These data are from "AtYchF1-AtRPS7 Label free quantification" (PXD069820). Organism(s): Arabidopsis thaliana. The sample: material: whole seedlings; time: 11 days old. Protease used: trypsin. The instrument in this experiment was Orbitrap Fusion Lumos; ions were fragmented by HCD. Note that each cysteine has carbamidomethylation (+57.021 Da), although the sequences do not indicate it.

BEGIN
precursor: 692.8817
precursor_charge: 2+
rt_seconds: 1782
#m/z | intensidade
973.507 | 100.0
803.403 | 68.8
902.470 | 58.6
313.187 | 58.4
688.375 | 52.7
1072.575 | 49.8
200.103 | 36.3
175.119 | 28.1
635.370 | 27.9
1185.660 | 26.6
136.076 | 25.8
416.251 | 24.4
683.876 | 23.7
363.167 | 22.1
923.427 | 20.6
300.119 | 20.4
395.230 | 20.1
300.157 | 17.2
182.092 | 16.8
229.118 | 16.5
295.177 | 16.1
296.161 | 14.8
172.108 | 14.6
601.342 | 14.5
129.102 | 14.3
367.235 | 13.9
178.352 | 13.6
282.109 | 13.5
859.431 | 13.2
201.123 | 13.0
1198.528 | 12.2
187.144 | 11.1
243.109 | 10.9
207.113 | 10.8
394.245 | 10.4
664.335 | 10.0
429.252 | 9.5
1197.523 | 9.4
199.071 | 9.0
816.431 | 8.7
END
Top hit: QALVAVDSGAAINR - firm
PTMs: none
Chemical formula: C58H101N19O20
Mass error: +1.3 ppm
Matched intensity: 64%
Backbone bonds with an ion: 8 of 13
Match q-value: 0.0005
Organism: Arabidopsis thaliana
Observed mass: 1383.749 Da
Order not shown by the fragments: Q1-A2, G9-N13
Peak labels: 172.108 -> a2, 175.119 -> y1, 182.092 -> b2-H2O, 200.103 -> b2, 295.177 -> b3-H2O, 296.161 -> b3-NH3, 313.187 -> b3, 394.245 -> b4-H2O, 395.230 -> b4-NH3, 601.342 -> y6, 683.876 -> precursor-H2O++, 688.375 -> y7, 803.403 -> y8, 902.470 -> y9, 973.507 -> y10, 1072.575 -> y11, 1185.660 -> y12